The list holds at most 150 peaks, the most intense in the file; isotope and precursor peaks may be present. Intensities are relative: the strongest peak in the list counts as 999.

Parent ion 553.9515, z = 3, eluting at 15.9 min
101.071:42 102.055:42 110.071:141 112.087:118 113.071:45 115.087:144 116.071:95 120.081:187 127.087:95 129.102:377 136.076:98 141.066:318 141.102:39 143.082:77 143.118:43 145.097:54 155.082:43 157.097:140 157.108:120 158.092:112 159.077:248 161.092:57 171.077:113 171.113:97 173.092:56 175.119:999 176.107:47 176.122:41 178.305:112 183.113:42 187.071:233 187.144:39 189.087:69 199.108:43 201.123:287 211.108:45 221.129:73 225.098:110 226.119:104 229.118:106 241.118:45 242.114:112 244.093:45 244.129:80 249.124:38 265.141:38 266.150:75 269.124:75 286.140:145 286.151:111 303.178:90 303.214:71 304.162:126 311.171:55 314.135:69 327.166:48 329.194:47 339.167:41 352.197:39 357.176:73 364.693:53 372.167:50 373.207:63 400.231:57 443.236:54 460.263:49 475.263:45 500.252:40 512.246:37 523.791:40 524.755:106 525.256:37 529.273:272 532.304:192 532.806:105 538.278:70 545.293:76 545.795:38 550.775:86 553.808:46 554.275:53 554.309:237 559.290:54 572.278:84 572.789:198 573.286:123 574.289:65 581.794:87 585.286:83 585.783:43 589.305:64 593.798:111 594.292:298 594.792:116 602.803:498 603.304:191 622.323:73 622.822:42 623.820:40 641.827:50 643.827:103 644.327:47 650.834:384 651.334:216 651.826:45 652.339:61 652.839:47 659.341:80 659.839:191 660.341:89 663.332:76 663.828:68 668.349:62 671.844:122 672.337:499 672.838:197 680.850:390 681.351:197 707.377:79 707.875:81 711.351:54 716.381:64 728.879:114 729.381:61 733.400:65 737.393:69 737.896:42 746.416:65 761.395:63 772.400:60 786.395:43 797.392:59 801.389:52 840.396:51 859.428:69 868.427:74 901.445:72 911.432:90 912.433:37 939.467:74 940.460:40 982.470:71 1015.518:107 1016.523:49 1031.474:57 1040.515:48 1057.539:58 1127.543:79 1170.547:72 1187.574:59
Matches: {"ADLGVSTAAERERER": "99%"}
Elemental formula: C66H114N24O26
Monoisotopic mass: 1658.8336 Da
Precursor error: -0.6 ppm
Order not fixed by the main ion series: A1-D2, T7-A9
Interpreted peaks:
mz,ion
175.12,y1
672.34,y12-NH3^2+
602.80,y10^2+
680.85,y12^2+
594.29,y10-NH3^2+
159.08,a2
187.07,b2
681.35,y12^2+ isotope
672.84,y12-NH3^2+ isotope
603.30,y10^2+ isotope
286.14,int DLG
304.16,y2
671.84,y12-H2O^2+
157.11,y1-H2O
112.09,imm R-NH3
594.79,y10-NH3^2+ isotope
728.88,y13-NH3^2+
158.09,y1-NH3
593.80,y10-H2O^2+
286.15,y2-H2O
226.12,int GVS-H2O
643.83,y11-NH3^2+
550.78,y9-NH3^2+
572.28,y4-NH3
244.13,int GVS
357.18,b4
737.39,y13^2+
589.31,y4
373.21,y5^2+
729.38,y13-NH3^2+ isotope
1187.57,y10-NH3
443.24,y3-NH3
559.29,y9^2+
364.69,y5-NH3^2+
460.26,y3
644.33,y11-NH3^2+ isotope
786.40,b9
737.90,y13^2+ isotope
102.06,imm E
176.12,y1 isotope
339.17,b4-H2O
500.25,y8-NH3^2+

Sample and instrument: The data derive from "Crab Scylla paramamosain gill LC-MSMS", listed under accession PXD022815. Organism: Scylla paramamosain. The digestion used trypsin. MS/MS on Orbitrap Fusion Lumos, fragmentation by HCD.